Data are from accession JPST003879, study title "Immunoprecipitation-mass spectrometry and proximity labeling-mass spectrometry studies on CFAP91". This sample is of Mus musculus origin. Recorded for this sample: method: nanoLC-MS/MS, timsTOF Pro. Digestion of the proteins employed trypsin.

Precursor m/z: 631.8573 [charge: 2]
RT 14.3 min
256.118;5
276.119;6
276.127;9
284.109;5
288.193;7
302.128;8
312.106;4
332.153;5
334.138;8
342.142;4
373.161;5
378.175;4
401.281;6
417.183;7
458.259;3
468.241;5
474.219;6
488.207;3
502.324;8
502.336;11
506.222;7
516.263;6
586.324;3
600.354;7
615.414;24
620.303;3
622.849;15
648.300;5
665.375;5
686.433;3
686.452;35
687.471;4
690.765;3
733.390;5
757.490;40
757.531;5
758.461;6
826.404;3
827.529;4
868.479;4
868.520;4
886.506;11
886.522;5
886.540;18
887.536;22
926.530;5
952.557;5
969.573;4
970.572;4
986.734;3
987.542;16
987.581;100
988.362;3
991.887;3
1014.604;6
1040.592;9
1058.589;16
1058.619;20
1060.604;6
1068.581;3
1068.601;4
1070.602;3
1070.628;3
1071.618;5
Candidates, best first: unidentified